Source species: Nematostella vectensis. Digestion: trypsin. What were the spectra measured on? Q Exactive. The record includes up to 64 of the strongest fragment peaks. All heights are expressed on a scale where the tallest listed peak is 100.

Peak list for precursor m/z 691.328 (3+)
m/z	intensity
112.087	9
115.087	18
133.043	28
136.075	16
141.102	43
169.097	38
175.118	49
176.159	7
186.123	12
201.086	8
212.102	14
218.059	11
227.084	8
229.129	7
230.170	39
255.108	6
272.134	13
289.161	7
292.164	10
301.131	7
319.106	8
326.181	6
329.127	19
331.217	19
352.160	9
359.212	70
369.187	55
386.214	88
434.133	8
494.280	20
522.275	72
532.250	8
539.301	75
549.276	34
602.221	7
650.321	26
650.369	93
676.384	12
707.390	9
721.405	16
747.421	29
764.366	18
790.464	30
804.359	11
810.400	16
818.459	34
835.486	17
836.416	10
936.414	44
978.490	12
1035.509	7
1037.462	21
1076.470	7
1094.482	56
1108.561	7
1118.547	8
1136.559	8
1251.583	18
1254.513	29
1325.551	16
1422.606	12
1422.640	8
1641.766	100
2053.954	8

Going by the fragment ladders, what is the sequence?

The precursor appears at m/z 691.328 with charge 3+; its neutral mass is 2070.962 Da.

y ladder, starting at 19.018 for water plus a proton, read from the C-terminus:
y1 175.118: +156.100 = R
y2 289.161: +114.043 = N
y3 386.214: +97.053 = P
y4 549.276: +163.062 = Y
y5 650.321: +101.045 = T
y6 764.366: +114.045 = N
y8 936.414: +172.048 = a mass that would fit D + G
y9 1037.462: +101.048 = T
y10 1094.482: +57.020 = G
y11 1254.513: +160.031 = C(+57.02)
y12 1325.551: +71.038 = A
y13 1422.606: +97.055 = P
Taking the last y ion from MH+ leaves 649.36 = a stretch of undetermined residues

b series from the N-terminal end, starting value H+ (1.007):
b(n) 650.369: +649.362 = a stretch of undetermined residues
b(n) 747.421: +97.052 = P
b(n) 818.459: +71.038 = A
b(n) 978.490: +160.031 = C(+57.02)
b(n) 1035.509: +57.019 = G
b(n) 1136.559: +101.050 = T
b(n) 1251.583: +115.024 = D
b(n) 1422.640: +171.057 = a mass that would fit G + N

b 1251.583 plus y 764.366 differs from the neutral mass plus two protons by 57.03 = G

That gives {649.362}PAC(cam)GTDGNTYPNR; these steps do not settle the rest.

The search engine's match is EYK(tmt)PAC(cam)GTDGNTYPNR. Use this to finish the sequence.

649.362 Da is EYK(tmt), whose residues add up to 649.364.
Its calculated mass is 2070.963 Da, and the precursor gives 2070.962.

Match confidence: almost certain, 99%
Ions assigned: 650.37 = b3+, 386.21 = y3+, 1094.48 = y10+, 369.19 = y3-NH3+, 175.12 = y1+, 936.41 = y8+, 141.10 = internal PA-CO, 230.17 = intact tag, 169.10 = internal PA, 549.28 = y4+, 818.46 = b5+, 790.46 = a5+, 747.42 = b4+, 1254.51 = y11+, 133.04 = imm(C(cam)), 650.32 = y5+, 1037.46 = y9+, 329.13 = internal PAC(cam), 1251.58 = b9+, 764.37 = y6+, 136.08 = imm(Y), 1325.55 = y12+, 212.10 = internal PN, 272.13 = y2-NH3+, 1422.61 = y13+, 978.49 = b6+, 804.36 = y7-NH3+, 218.06 = internal C(cam)G, 112.09 = imm(R-NH3), 1118.55 = b8-H2O+, 434.13 = internal C(cam)GTD, 319.11 = internal C(cam)GT, 1136.56 = b8+, 532.25 = y4-NH3+, 1422.64 = b11+, 602.22 = internal PAC(cam)GTD, 289.16 = y2+, 1035.51 = b7+, 1108.56 = a8+, 1076.47 = y10-H2O+